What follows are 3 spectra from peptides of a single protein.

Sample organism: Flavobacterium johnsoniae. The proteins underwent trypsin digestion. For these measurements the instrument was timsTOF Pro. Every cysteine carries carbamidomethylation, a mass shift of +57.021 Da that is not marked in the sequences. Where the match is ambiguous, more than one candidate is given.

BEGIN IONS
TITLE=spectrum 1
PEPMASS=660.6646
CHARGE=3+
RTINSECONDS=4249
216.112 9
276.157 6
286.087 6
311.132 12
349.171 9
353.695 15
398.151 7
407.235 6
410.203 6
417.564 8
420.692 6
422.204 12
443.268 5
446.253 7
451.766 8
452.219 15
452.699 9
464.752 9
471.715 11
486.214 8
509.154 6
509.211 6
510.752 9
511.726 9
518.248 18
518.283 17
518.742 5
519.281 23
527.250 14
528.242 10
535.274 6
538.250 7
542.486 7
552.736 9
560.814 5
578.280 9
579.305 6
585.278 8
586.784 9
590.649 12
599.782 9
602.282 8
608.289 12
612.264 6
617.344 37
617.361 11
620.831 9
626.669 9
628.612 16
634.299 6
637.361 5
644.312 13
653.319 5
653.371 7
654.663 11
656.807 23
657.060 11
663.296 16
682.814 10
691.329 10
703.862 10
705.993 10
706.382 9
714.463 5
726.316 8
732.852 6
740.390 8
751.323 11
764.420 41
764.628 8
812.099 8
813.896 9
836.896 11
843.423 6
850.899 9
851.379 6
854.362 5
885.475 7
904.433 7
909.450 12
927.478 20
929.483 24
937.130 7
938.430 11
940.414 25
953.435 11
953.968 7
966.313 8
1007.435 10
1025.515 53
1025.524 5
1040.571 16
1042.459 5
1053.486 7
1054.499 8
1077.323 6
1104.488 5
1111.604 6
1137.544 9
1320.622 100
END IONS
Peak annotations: y2+ at 276.157, b3+ at 398.151, b4-NH3+ at 509.211, b9-H2O++ at 518.248, y4+ at 518.283, b9-NH3++ at 518.742, b9++ at 527.250, b10-H2O++ at 599.782, b5-NH3+ at 608.289, y5+ at 617.344, y10++ at 620.831, prec-H2O+++ at 654.663, y6+ at 764.420, b7-H2O+ at 851.379, y7+ at 927.478, b8+ at 940.414, a9+ at 1025.515, y8+ at 1040.571, b9+ at 1053.486, b9+ iso1 at 1054.499, y9+ at 1111.604
Best candidate: EMHKVDEALYFVIEEK (near certain, 99%)

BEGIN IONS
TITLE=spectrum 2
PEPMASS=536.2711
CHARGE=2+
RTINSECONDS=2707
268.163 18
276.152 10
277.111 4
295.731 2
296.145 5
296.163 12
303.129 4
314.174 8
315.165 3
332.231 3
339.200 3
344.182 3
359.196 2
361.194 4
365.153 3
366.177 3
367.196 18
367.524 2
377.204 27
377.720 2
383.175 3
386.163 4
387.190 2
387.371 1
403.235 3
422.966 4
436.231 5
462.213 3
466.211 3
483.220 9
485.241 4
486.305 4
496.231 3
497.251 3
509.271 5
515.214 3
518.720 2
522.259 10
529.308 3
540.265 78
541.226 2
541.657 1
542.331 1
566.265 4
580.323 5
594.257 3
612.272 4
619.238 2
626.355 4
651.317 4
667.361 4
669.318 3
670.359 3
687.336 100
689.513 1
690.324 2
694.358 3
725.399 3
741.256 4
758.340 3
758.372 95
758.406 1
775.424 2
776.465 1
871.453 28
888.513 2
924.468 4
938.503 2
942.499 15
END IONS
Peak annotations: y2+ at 276.152, b3-H2O+ at 296.163, b3+ at 314.174, y3-H2O+ at 359.196, b4-H2O+ at 367.196, y3+ at 377.204, internal ALAF at 403.235, y7++ at 436.231, internal AFYT at 483.220, y4-H2O+ at 522.259, y4+ at 540.265, internal FYTE at 541.226, y5-H2O+ at 669.318, y5+ at 687.336, y6+ at 758.372, y7+ at 871.453, y8-H2O+ at 924.468, y8+ at 942.499
Best candidate: EALAFYTEK (near certain, 99%)

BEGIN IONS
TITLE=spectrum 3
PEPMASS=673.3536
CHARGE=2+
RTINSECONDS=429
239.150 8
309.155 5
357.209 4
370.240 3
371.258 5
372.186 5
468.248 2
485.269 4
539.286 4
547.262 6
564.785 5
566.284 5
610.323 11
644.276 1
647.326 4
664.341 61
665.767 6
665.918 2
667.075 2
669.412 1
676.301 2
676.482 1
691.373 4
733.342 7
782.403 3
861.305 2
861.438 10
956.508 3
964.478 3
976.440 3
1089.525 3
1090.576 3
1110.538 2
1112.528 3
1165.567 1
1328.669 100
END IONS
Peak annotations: b2-H2O+ at 239.150, internal KLD at 357.209, b3+ at 370.240, b4-NH3+ at 468.248, b4+ at 485.269, y5+ at 547.262, b10++ at 564.785, prec-H2O++ at 664.341, y7+ at 733.342, b7-NH3+ at 782.403, y8+ at 861.438, y9+ at 976.440, y10+ at 1089.525, b10-H2O+ at 1110.538
Best candidate: QKLDKDAEAEAK (near certain, 99%)

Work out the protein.
Protein translocase subunit SecA (secA, A0A1M5JL05).

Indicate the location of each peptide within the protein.
EMHKVDEALYFVIEEK (409-424), QKLDKDAEAEAK (462-473), EALAFYTEK (885-893).

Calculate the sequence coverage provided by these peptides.
37 of 1114 amino acid residues (3%).